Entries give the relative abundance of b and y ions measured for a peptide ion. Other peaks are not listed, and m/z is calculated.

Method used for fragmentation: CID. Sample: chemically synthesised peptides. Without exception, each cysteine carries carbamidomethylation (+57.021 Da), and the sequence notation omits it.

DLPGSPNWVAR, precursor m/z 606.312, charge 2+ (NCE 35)
470.225 20 [b5] | 492.257 999 [y9(2+)] | 531.304 20 [y4] | 567.277 10 [b6] | 742.399 50 [y6] |
886.453 10 [y8] | 983.506 40 [y9]

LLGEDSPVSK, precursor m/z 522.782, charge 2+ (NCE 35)
227.175 200 [b2] | 234.145 20 [y2] | 284.197 20 [b3] | 413.239 50 [b4] | 430.266 30 [y4] |
466.240 80 [y9(2+)] | 517.298 30 [y5] | 528.266 10 [b5] | 615.298 10 [b6] | 632.325 130 [y6] |
761.368 40 [y7] | 811.420 20 [b8] | 818.389 999 [y8] | 931.473 40 [y9]

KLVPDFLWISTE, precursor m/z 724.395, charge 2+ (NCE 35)
242.186 15 [b2] | 249.108 104 [y2] | 336.140 194 [y3] | 341.255 447 [b3] | 449.224 149 [y4] |
500.287 30 [b8(2+)] | 553.334 45 [b5] | 556.829 119 [b9(2+)] | 600.345 60 [b10(2+)] | 635.304 403 [y5] |
650.869 119 [b11(2+)] | 700.403 179 [b6] | 748.388 104 [y6] | 813.487 567 [b7] | 895.456 30 [y7] |
999.566 567 [b8] | 1107.536 969 [y9] | 1112.650 999 [b9] | 1199.682 268 [b10] | 1206.604 45 [y10] |
1300.730 60 [b11]

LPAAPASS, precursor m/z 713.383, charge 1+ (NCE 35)
264.119 30 [y3] | 282.181 50 [b3] | 353.218 280 [b4] | 361.172 999 [y4] | 432.209 230 [y5] |
450.271 40 [b5] | 503.246 30 [y6] | 521.308 270 [b6] | 600.299 180 [y7] | 608.340 270 [b7]

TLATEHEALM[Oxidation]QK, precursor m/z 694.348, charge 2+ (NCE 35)
215.139 57 [b2] | 275.171 57 [y2] | 286.176 57 [b3] | 387.224 29 [b4] | 422.207 257 [y3] |
436.718 114 [y7(2+)] | 516.266 57 [b5] | 535.291 143 [y4] | 551.763 371 [y9(2+)] | 587.282 999 [y10(2+)] |
606.328 285 [y5] | 643.824 114 [y11(2+)] | 653.325 485 [b6] | 735.371 285 [y6] | 782.368 171 [b7] |
853.405 228 [b8] | 872.429 599 [y7] | 966.489 342 [b9] | 1001.472 228 [y8] | 1102.520 200 [y9] |
1113.525 228 [b10] | 1173.557 228 [y10] | 1241.583 114 [b11]

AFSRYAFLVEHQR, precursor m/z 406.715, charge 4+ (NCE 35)
219.113 50 [b2] | 310.171 20 [y7(3+)] | 334.677 60 [y5(2+)] | 348.677 30 [b6(2+)] | 388.205 20 [y9(3+)] |
391.219 40 [y6(2+)] | 440.236 10 [y3] | 464.754 90 [y7(2+)] | 469.249 999 [y11(3+)] | 500.272 10 [y8(2+)] |
518.272 180 [y12(3+)]

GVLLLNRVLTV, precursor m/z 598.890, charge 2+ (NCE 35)
270.181 285 [b3] | 332.218 24 [y3] | 383.265 452 [b4] | 383.750 95 [b7(2+)] | 407.761 285 [y7(2+)] |
431.286 24 [y4] | 433.285 71 [b8(2+)] | 464.303 500 [y8(2+)] | 489.827 238 [b9(2+)] | 496.349 714 [b5] |
520.845 714 [y9(2+)] | 540.350 190 [b10(2+)] | 570.379 547 [y10(2+)] | 587.388 333 [y5] | 610.392 143 [b6] |
701.430 999 [y6] | 766.493 24 [b7] | 814.515 999 [y7] | 865.562 24 [b8] | 927.599 380 [y8] |
1040.683 71 [y9]

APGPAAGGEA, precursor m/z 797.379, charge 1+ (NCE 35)
276.119 140 [y3] | 323.171 130 [b4] | 394.208 210 [b5] | 404.178 80 [y5] | 465.246 250 [b6] |
522.267 450 [b7] | 572.267 280 [y7] | 579.289 140 [b8] | 629.289 999 [y8] | 708.331 869 [b9] |
726.342 519 [y9]

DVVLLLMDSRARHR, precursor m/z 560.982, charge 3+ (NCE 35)
175.119 90 [y1] | 215.103 180 [b2] | 312.178 40 [y2] | 314.171 270 [b3] | 391.728 659 [y6(2+)] |
427.255 120 [b4] | 449.242 60 [y7(2+)] | 468.279 30 [y3] | 514.762 220 [y8(2+)] | 539.316 30 [y4] |
540.339 70 [b5] | 571.816 519 [b10(2+)] | 607.334 50 [b11(2+)] | 627.846 430 [y10(2+)] | 653.423 70 [b6] |
684.388 829 [y11(2+)] | 685.385 490 [b12(2+)] | 695.417 40 [y5] | 733.922 999 [y12(2+)] | 753.914 480 [b13(2+)] |
782.449 10 [y6] | 783.456 20 [y13(2+)] | 784.464 50 [b7] | 899.491 20 [b8]

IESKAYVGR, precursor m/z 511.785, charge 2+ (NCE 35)
175.119 60 [y1] | 232.140 50 [y2] | 243.134 140 [b2] | 330.166 50 [b3] | 331.209 80 [y3] |
347.206 50 [y6(2+)] | 390.722 999 [y7(2+)] | 396.219 10 [b7(2+)] | 424.729 10 [b8(2+)] | 455.243 150 [y8(2+)] |
458.261 50 [b4] | 494.272 589 [y4] | 529.298 60 [b5] | 565.309 669 [y5] | 692.361 30 [b6] |
693.404 110 [y6] | 780.436 450 [y7] | 791.430 20 [b7] | 848.451 20 [b8] | 909.479 20 [y8]

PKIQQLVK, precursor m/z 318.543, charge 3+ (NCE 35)
147.113 621 [y1] | 180.136 33 [y3(2+)] | 226.155 211 [b2] | 234.152 55 [b4(2+)] | 244.166 55 [y4(2+)] |
246.181 411 [y2] | 298.182 100 [b5(2+)] | 308.195 22 [y5(2+)] | 339.239 222 [b3] | 354.724 422 [b6(2+)] |
359.265 688 [y3] | 364.737 222 [y6(2+)] | 404.258 444 [b7(2+)] | 428.784 999 [y7(2+)] | 467.298 300 [b4] |
487.324 289 [y4] | 595.356 78 [b5] | 615.382 55 [y5] | 708.440 67 [b6]

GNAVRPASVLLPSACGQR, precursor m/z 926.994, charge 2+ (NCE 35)
342.177 20 [b4] | 360.199 20 [y3] | 498.278 180 [b5] | 520.230 30 [y4] | 539.822 10 [b11(2+)] |
550.798 10 [y10(2+)] | 591.267 20 [y5] | 594.314 30 [y11(2+)] | 666.368 30 [b7] | 667.383 30 [b14(2+)] |
678.299 30 [y6] | 747.398 70 [b15(2+)] | 753.400 50 [b8] | 756.409 70 [y14(2+)] | 775.352 420 [y7] |
775.909 60 [b16(2+)] | 805.943 80 [y15(2+)] | 839.938 30 [b17(2+)] | 841.462 100 [y16(2+)] | 852.469 100 [b9] |
888.436 180 [y8] | 898.483 70 [y17(2+)] | 965.553 130 [b10] | 1001.520 170 [y9] | 1078.637 619 [b11] |
1100.588 100 [y10] | 1175.690 20 [b12] | 1187.620 90 [y11] | 1258.657 50 [y12] | 1262.722 40 [b13] |
1333.759 100 [b14] | 1355.710 999 [y13] | 1493.789 50 [b15] | 1550.811 30 [b16] | 1678.869 130 [b17]

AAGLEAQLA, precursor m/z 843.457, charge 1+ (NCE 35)
313.187 10 [b4] | 442.230 50 [b5] | 513.267 80 [b6] | 531.277 20 [y5] | 641.325 280 [b7] |
701.383 20 [y7] | 754.409 999 [b8] | 772.420 20 [y8]

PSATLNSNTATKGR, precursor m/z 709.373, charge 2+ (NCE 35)
232.140 102 [y2] | 256.129 57 [b3] | 357.177 91 [b4] | 360.235 91 [y3] | 374.209 23 [y7(2+)] |
417.725 23 [y8(2+)] | 461.283 159 [y4] | 470.261 68 [b5] | 474.746 11 [y9(2+)] | 531.289 91 [y10(2+)] |
532.320 136 [y5] | 581.812 340 [y11(2+)] | 584.304 68 [b6] | 593.807 23 [b12(2+)] | 617.331 556 [y12(2+)] |
622.318 34 [b13(2+)] | 633.368 238 [y6] | 660.847 670 [y13(2+)] | 671.336 114 [b7] | 747.411 261 [y7] |
785.379 68 [b8] | 834.443 477 [y8] | 886.427 34 [b9] | 948.486 999 [y9] | 957.464 34 [b10] |
1058.511 23 [b11] | 1061.570 352 [y10] | 1162.617 204 [y11] | 1186.606 114 [b12] | 1233.655 45 [y12] |
1243.628 68 [b13] | 1320.687 34 [y13]